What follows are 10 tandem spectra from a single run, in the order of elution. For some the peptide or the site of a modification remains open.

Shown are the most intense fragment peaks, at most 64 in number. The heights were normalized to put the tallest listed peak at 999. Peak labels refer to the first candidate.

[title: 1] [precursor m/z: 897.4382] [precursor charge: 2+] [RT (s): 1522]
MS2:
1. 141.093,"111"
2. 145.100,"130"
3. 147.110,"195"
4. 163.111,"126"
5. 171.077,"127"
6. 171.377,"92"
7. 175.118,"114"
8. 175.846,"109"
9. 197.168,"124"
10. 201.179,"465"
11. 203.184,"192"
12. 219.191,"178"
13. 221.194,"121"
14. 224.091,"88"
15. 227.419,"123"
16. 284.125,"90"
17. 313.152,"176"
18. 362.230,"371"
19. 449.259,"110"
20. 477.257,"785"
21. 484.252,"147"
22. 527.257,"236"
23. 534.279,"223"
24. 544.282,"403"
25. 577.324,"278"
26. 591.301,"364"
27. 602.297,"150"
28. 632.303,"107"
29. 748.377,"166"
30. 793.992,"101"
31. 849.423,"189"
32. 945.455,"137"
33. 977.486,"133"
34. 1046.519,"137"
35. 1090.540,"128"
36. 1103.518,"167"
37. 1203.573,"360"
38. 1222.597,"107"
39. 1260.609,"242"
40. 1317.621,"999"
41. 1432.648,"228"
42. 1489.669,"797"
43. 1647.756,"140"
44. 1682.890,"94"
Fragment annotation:
y(1)+ +R 175.118
y(6)+ 544.282
y(8)+ +GF 748.377
y(9)+ +T 849.423
y(11)+ +GA 977.486
y(12)+ +P(+15.99) 1090.540
y(13)+ +P(+15.99) 1203.573
y(13)++ 602.297
y(14)+ +G 1260.609
y(15)+ +G 1317.621
y(16)+ +D 1432.648
b(1)+ +(+304.21)-G 362.230
b(2)+ +D 477.257
b(3)+ +G 534.279
b(4)+ +G 591.301
b(8)+ 945.455
b(9)+ +T 1046.519
b(10)+ +G 1103.518
y(6)-NH3+ 527.257
a(2)+ 449.259
internal GP(+15.99) 171.077
internal GP(+15.99)P(+15.99) 284.125
internal P(+15.99)GAA 313.152
Interpretation: (+304.21)-GDGGP(+15.99)P(+15.99)GATGFP(+15.99)GAAGR (moderate, 75%) or something else (very low, 25%)

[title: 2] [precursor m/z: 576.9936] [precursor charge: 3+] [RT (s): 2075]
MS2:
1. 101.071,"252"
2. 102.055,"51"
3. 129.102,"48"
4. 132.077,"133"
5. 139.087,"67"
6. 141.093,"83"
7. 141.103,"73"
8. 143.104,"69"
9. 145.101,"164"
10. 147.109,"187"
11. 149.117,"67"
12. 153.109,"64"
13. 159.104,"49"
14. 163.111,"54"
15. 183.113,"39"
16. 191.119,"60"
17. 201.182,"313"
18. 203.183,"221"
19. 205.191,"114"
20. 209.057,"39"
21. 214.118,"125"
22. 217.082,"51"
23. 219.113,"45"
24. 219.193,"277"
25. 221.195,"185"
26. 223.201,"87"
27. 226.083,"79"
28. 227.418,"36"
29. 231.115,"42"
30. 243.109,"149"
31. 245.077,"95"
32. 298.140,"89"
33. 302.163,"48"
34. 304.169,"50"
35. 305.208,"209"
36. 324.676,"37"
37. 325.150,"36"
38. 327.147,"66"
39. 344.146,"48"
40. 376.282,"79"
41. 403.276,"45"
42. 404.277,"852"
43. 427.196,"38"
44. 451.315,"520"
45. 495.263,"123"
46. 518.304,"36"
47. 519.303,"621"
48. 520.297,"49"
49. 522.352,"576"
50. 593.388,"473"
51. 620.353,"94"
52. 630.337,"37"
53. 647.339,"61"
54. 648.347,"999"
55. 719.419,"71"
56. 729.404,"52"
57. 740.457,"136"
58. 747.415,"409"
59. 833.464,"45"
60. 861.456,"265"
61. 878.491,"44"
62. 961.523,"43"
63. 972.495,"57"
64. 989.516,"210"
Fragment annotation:
y(1)+ +K(+304.21) 451.315
y(2)+ +A 522.352
y(3)+ +A 593.388
y(4)+ +F 740.457
b(1)+ +(+304.21)-V 404.277
b(2)+ +N(+0.98) 519.303
b(3)+ +E 648.347
b(4)+ +V 747.415
b(5)+ +N 861.456
b(6)+ +Q 989.516
b(3)-H2O+ 630.337
b(4)-H2O+ 729.404
b(6)-NH3+ 972.495
a(1)+ 376.282
a(3)+ 620.353
a(4)+ 719.419
a(5)+ 833.464
a(6)+ 961.523
internal FA-CO 191.119
internal VN 214.118
internal N(+0.98)E-CO 217.082
internal FA 219.113
internal NQ 243.109
internal N(+0.98)E 245.077
internal N(+0.98)EV 344.146
imm Q 101.071
imm E 102.055
whole tag 305.208
Interpretation: (+304.21)-VN(+0.98)EVNQFAAK(+304.21) (very high, 99%)
Share of listed intensity explained: 67%

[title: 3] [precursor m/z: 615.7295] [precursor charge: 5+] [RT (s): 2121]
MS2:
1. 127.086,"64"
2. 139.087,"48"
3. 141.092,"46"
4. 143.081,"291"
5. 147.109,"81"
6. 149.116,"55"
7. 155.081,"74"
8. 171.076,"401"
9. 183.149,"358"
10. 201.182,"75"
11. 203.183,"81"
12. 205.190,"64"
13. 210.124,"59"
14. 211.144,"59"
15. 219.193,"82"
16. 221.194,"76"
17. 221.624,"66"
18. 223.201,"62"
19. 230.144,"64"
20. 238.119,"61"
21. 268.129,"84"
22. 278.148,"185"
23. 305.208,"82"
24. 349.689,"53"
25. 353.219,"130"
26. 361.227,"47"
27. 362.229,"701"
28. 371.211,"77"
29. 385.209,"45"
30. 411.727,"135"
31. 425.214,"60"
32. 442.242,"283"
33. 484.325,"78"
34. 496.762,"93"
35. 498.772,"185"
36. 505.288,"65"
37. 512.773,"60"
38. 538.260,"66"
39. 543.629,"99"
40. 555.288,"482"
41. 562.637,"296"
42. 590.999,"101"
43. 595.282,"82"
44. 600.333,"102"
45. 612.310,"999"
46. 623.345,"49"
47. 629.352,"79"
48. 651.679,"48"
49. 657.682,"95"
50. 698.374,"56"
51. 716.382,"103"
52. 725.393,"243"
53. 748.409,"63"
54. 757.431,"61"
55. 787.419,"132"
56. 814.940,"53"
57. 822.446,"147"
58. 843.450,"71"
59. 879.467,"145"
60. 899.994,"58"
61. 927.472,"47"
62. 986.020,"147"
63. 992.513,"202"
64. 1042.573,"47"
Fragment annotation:
y(4)+ 442.242
y(4)++ 221.624
y(5)+ +P(+15.99) 555.288
y(5)++ 278.148
y(6)+ +G 612.310
y(7)+ +I 725.393
y(8)+ +P 822.446
y(8)++ 411.727
y(9)+ +G 879.467
y(10)+ +P(+15.99) 992.513
y(10)++ 496.762
b(1)+ +(+304.21)-G 362.229
b(4)+ +PP(+15.99)G 629.352
b(14)++ 899.994
y(4)-NH3+ 425.214
y(5)-NH3+ 538.260
y(6)-NH3+ 595.282
internal GP-CO 127.086
internal P(+15.99)G-CO 143.081
internal GP 155.081
internal P(+15.99)G 171.076
internal PI-CO 183.149
internal PI 211.144
internal PP(+15.99)G 268.129
Interpretation: (+304.21)-GPP(+15.99)GPVGPSGK(+304.21)DGANGIP(+15.99)GPIGP(+15.99)P(+15.99)GPR (very low, 35%) or something else (moderate, 65%)

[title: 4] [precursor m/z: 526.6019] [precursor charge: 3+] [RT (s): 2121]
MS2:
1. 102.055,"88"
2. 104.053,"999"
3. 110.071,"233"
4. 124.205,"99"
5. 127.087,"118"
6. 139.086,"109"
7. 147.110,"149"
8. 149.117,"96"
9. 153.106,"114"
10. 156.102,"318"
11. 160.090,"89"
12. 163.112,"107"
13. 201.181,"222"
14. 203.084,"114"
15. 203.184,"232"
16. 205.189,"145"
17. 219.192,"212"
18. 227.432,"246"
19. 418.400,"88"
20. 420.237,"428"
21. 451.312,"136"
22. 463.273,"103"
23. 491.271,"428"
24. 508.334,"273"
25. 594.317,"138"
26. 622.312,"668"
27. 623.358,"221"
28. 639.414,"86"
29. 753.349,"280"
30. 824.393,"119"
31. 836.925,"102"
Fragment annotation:
y(1)+ +K(+304.21) 451.312
y(2)+ +G 508.334
y(3)+ +N(+0.98) 623.358
b(1)+ +(+304.21)-D 420.237
b(2)+ +A 491.271
b(3)+ +M 622.312
b(4)+ +M 753.349
b(5)+ +A 824.393
a(2)+ 463.273
a(3)+ 594.317
internal AM 203.084
imm M 104.053
Interpretation: (+304.21)-DAMMAMN(+0.98)GK(+304.21) (high, 90%)
Share of listed intensity explained: 58%

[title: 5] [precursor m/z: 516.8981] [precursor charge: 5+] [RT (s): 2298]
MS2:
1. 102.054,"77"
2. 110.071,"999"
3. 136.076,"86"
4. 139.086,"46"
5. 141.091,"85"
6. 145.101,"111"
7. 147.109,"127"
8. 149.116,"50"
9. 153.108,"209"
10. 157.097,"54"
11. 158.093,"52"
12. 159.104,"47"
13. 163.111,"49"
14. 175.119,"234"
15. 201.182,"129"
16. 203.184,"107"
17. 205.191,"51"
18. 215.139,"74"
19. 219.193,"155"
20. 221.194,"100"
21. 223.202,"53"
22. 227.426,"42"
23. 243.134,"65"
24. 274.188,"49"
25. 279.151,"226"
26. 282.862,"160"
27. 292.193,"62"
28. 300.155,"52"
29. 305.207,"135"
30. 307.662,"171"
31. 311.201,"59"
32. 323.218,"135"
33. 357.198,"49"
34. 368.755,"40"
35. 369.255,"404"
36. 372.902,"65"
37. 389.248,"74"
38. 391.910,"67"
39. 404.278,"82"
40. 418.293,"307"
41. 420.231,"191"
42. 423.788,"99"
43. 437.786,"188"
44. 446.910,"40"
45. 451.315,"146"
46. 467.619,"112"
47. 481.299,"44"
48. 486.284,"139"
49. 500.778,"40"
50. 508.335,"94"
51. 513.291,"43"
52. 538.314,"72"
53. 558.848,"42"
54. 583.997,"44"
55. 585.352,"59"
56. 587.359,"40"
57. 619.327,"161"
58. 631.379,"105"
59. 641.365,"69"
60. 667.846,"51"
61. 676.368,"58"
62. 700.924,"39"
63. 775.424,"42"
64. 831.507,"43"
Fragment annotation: -
Interpretation: none found

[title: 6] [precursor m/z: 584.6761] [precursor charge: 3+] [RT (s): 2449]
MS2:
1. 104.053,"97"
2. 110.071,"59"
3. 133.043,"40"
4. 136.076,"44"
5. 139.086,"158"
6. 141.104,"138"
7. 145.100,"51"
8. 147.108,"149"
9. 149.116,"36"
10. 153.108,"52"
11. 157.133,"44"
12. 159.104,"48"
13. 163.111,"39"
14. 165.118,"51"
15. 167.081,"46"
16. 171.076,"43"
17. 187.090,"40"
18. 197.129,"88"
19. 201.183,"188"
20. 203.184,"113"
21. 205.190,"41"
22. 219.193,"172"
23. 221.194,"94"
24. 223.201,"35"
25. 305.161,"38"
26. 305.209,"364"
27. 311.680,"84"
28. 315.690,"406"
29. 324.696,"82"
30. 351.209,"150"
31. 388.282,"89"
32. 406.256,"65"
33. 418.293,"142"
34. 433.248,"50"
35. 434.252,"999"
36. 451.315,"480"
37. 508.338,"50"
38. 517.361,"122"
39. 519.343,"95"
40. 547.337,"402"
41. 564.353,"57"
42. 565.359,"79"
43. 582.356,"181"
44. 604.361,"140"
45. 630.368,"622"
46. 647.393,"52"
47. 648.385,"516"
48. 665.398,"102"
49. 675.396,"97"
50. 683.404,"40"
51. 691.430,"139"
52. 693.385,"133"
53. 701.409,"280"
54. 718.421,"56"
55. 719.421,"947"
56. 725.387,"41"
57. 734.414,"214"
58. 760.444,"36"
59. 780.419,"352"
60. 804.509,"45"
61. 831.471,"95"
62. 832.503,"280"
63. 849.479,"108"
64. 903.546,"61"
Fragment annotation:
y(1)+ +K(+304.21) 451.315
y(2)+ +M 582.356
y(3)+ +T 683.404
y(5)+ +PS(-18.01) 849.479
b(1)+ +(+304.21)-E 434.252
b(2)+ +I 547.337
b(3)+ +T 648.385
b(4)+ +A 719.421
b(5)+ +L 832.503
b(6)+ +A 903.546
y(3)-H2O+ 665.398
y(4)-H2O+ 734.414
y(5)-H2O+ 831.471
b(3)-H2O+ 630.368
b(4)-H2O+ 701.409
a(1)+ 406.256
a(2)+ 519.343
a(4)+ 691.430
a(5)+ 804.509
internal PS(-18.01)-CO 139.086
internal PS(-18.01) 167.081
internal S(-18.01)T 171.076
imm M 104.053
whole tag 305.209
Interpretation: (+304.21)-EITALAPS(-18.01)TMK(+304.21) (low, 50%) or (+304.21)-EITALAPST(-18.01)MK(+304.21) (low, 40%)
The fragments leave the site open.

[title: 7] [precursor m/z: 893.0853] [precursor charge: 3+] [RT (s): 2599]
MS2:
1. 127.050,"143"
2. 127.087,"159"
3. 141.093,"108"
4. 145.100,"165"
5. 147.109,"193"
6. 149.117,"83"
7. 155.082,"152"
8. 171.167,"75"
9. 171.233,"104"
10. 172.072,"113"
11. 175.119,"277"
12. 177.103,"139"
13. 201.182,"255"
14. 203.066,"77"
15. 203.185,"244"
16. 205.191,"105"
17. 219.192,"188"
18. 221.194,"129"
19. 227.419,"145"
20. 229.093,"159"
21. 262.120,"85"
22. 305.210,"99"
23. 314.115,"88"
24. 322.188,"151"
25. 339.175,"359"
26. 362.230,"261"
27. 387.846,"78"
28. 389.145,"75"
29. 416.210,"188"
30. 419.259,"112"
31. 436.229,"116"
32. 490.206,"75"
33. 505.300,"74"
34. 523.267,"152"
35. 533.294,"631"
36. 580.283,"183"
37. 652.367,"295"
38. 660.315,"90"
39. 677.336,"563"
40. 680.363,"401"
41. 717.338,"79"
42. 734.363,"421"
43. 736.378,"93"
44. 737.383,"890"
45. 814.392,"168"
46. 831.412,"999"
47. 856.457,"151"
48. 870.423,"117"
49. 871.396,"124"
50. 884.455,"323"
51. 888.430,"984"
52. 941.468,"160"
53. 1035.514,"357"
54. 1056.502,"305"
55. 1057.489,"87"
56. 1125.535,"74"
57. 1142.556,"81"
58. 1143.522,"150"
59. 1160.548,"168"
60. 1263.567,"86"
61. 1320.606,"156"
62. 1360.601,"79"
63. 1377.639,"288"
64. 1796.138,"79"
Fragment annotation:
y(1)+ +R 175.119
y(2)+ +F 322.188
y(3)+ +N 436.229
y(4)+ +S 523.267
y(5)+ +G 580.283
y(6)+ +P 677.336
y(6)++ 339.175
y(7)+ +G 734.363
y(8)+ +P 831.412
y(8)++ 416.210
y(9)+ +G 888.430
y(10)+ +F 1035.514
y(13)+ +GGN 1263.567
y(14)+ +G 1320.606
y(15)+ +G 1377.639
b(1)+ +(+304.21)-G 362.230
b(2)+ +G 419.259
b(3)+ +N 533.294
b(4)+ +F 680.363
b(5)+ +G 737.383
b(6)+ +F 884.455
b(7)+ +G 941.468
b(8)+ +D 1056.502
b(9)+ +S 1143.522
y(6)-NH3+ 660.315
y(7)-NH3+ 717.338
y(8)-NH3+ 814.392
y(9)-H2O+ 870.423
y(9)-NH3+ 871.396
y(15)-NH3+ 1360.601
b(9)-H2O+ 1125.535
a(3)+ 505.300
a(4)+ 652.367
a(6)+ 856.457
internal GP-CO 127.087
internal GP 155.082
internal GN 172.072
internal DS 203.066
internal GGN 229.093
internal NF 262.120
whole tag 305.210
Interpretation: (+304.21)-GGNFGFGDSRGGGGNFGPGPGSNFR isolated at M+1 (high, 95%)
Share of listed intensity explained: 79%

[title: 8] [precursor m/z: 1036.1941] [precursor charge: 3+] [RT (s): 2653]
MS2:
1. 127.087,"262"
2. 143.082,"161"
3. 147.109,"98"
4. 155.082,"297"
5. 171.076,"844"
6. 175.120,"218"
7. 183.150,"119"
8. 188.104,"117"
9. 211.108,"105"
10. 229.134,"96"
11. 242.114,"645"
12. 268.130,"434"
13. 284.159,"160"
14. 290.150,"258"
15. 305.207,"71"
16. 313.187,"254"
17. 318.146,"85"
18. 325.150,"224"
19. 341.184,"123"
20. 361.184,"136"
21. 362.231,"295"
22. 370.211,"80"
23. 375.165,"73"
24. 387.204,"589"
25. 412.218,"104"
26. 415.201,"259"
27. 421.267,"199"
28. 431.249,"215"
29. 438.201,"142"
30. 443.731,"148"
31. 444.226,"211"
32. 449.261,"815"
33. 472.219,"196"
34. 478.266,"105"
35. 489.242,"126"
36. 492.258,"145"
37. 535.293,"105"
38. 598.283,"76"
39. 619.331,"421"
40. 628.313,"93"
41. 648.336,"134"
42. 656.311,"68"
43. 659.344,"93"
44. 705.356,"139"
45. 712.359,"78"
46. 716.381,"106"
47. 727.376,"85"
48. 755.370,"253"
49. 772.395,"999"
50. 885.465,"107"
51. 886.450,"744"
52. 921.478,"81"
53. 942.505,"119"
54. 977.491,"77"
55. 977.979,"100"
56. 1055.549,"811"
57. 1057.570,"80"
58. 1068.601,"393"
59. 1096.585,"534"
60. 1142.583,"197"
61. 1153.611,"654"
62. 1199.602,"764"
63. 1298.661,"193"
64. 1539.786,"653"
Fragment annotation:
y(1)+ +R 175.120
y(3)+ +GE 361.184
y(4)+ +Q 489.242
y(6)+ +GL 659.344
y(7)+ +P(+15.99) 772.395
y(8)+ +L 885.465
y(9)+ +G 942.505
y(10)+ +P(+15.99) 1055.549
y(11)+ +S 1142.583
y(12)+ +G 1199.602
y(13)+ +V 1298.661
y(16)+ +P(+15.99)GA 1539.786
y(20)++ 977.491
b(1)+ +(+304.21)-G 362.231
b(2)+ +S 449.261
b(4)+ +P(+15.99)G 619.331
b(5)+ +P 716.381
b(7)+ +P(+15.99)G 886.450
b(9)+ +PI 1096.585
b(10)+ +G 1153.611
y(4)-NH3+ 472.219
y(7)-NH3+ 755.370
y(15)-NH3++ 705.356
b(2)-H2O+ 431.249
a(2)+ 421.267
a(9)+ 1068.601
internal GP-CO 127.087
internal P(+15.99)G-CO 143.082
internal GP 155.082
internal P(+15.99)G 171.076
internal PP(+15.99) 211.108
internal P(+15.99)GA 242.114
internal P(+15.99)GP 268.130
internal P(+15.99)GL 284.159
internal P(+15.99)GF 318.146
internal GPP(+15.99)G 325.150
internal P(+15.99)GAV 341.184
internal GFP(+15.99)G 375.165
internal P(+15.99)GLQ 412.218
internal P(+15.99)GPP(+15.99)G 438.201
internal PP(+15.99)GPI 478.266
internal P(+15.99)GLQGE 598.283
Interpretation: (+304.21)-GSP(+15.99)GPP(+15.99)GPIGPP(+15.99)GFP(+15.99)GAVGSP(+15.99)GLP(+15.99)GLQGER (moderate, 70%) or something else (very low, 30%)

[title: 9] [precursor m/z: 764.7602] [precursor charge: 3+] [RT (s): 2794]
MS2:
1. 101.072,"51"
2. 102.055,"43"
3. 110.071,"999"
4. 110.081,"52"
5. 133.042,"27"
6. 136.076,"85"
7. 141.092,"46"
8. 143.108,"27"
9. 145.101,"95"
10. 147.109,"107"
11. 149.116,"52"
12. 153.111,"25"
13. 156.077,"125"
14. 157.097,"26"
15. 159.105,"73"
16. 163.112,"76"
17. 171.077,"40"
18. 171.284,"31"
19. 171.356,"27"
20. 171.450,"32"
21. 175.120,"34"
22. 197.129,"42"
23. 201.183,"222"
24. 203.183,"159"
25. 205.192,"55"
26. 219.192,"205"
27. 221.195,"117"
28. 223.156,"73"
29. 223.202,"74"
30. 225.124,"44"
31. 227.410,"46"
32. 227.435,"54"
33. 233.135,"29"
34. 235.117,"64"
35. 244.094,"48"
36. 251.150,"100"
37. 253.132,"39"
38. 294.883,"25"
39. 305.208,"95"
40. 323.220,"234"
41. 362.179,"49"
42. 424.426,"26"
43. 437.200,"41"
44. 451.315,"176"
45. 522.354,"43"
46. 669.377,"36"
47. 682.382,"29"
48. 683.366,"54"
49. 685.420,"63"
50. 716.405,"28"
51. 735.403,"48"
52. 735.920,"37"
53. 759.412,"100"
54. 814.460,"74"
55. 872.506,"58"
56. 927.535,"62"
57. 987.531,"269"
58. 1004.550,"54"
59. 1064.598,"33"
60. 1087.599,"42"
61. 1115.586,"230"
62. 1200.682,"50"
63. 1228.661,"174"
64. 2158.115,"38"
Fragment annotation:
y(1)+ +K(+304.21) 451.315
y(2)+ +A 522.354
y(3)+ +Y 685.420
y(4)+ +E 814.460
y(5)+ +L 927.535
y(6)+ +H 1064.598
b(4)+ 759.412
b(5)+ +I 872.506
b(6)+ +D 987.531
b(7)+ +Q 1115.586
b(8)+ +L 1228.661
b(9)++ +H 683.366
internal LH-CO 223.156
internal DQ 244.094
internal LH 251.150
imm Q 101.072
imm E 102.055
imm H 110.071
imm Y 136.076
Interpretation: (+304.21)-Q(-17.03)LETIDQLHLEYAK(+304.21) (low, 40%) or (+304.21)-QLETIDQ(-17.03)LHLEYAK(+304.21) (very low, 30%) or something else (very low, 30%)
The fragments leave the site open.

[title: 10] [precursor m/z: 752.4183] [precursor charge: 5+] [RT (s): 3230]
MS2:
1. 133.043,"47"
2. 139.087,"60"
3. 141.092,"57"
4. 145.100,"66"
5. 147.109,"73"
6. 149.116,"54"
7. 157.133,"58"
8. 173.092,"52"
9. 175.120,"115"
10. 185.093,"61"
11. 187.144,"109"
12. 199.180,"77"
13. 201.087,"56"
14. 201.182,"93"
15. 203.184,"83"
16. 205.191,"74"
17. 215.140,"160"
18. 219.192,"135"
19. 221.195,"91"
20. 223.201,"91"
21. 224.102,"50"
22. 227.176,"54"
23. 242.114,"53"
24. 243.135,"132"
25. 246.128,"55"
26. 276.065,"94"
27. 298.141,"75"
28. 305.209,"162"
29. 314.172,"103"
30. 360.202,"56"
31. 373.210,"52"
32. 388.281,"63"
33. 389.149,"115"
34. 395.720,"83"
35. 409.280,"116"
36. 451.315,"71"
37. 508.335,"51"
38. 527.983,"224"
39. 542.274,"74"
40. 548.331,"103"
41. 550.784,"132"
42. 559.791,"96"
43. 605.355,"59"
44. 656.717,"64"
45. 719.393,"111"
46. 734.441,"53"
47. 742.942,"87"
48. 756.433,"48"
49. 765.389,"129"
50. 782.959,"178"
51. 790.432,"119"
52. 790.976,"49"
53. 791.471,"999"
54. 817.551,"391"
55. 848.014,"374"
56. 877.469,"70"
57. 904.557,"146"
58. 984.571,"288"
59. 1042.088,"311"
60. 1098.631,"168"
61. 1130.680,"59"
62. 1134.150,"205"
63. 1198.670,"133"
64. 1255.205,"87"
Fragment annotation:
y(1)+ +R 175.120
y(4)+ +K(+304.21)PL 817.551
y(4)++ 409.280
y(7)+ +PTD 1130.680
y(10)++ +PTR 742.942
y(11)++ +P 791.471
y(11)+++ 527.983
y(12)++ +L 848.014
y(13)++ +I 904.557
y(14)++ +C(+57.02) 984.571
y(14)+++ 656.717
y(15)++ +D 1042.088
y(16)++ +L 1098.631
y(17)++ +A 1134.150
y(17)+++ 756.433
y(18)++ +E 1198.670
y(19)++ +L 1255.205
b(2)+ +K(+304.21)D 548.331
b(3)+ +G 605.355
b(4)+ +N 719.393
b(4)++ 360.202
b(5)+ +A 790.432
b(5)++ 395.720
b(6)+ +S 877.469
y(10)-NH3++ 734.441
y(11)-NH3++ 782.959
b(9)-H2O++ 559.791
internal EA-CO 173.092
internal TL-CO 187.144
internal LL-CO 199.180
internal EA 201.087
internal TL 215.140
internal LL 227.176
internal LE 243.135
internal DC(+57.02) 276.065
internal LEA 314.172
internal GTTL 373.210
internal LDC(+57.02) 389.149
imm C(cam) 133.043
Interpretation: K(+304.21)DGNASGTTLLEALDC(+57.02)ILPPTRPTDK(+304.21)PLR (very high, 99%)
Share of listed intensity explained: 75%

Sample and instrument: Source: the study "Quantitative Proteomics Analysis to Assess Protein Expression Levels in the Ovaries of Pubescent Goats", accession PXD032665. The material is from Capra hircus. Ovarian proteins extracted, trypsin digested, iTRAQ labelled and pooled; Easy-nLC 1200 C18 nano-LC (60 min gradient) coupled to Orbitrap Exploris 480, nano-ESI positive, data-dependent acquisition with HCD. The sample: strain: Anhui white goat; material: ovary; itraq mix: prepubertal and pubertal ovaries. Proteolysis: trypsin.